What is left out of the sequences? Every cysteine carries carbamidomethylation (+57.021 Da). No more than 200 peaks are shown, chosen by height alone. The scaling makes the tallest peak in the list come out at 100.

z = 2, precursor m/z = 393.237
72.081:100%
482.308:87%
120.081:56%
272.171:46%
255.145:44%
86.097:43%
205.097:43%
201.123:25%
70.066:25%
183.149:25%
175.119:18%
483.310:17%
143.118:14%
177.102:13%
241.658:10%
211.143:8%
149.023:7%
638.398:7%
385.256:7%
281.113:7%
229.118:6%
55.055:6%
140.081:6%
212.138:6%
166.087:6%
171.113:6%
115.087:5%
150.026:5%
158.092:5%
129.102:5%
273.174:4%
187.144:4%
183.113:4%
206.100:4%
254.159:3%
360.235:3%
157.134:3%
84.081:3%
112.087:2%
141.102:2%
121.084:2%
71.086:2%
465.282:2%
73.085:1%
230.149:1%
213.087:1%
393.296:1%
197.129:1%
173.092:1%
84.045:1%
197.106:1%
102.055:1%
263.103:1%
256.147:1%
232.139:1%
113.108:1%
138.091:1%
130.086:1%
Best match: FGVPIPR, 99%
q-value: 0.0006 | Source protein: Succinate--CoA ligase [ADP-forming] subunit beta (sucC, A0A1I7NRW1) | Neutral mass: 784.459 Da | Order not shown by the fragments: none
Peak annotations: 72.081 = immonium V, 482.308 = y4, 120.081 = immonium F, 272.171 = y2, 255.145 = y2-NH3, 86.097 = immonium L/I, 205.097 = b2, 70.066 = immonium P, 183.149 = internal-PI-CO, 175.119 = y1, 483.310 = y4 M+1, 177.102 = a2, 241.658 = y4++, 211.143 = internal-PI, 638.398 = y6, 385.256 = y3, 158.092 = y1-NH3, 273.174 = y2 M+1, 206.100 = b2 M+1, 254.159 = y2-H2O, 112.087 = immonium R-NH3, 121.084 = immonium F M+1, 465.282 = y4-NH3, 73.085 = immonium V M+1, 197.129 = internal-VP, 256.147 = y2-NH3 M+1

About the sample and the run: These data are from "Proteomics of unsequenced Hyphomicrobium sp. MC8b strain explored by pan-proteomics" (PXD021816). Taxonomy: Hyphomicrobium sp. MC8b. Experimental condition: strain: MC8b; material: cells; medium: mineral minimal medium; time: exponential phase; genome: PRJEB40967. Protease for the digest: trypsin. Note that the instrument was Q Exactive HF.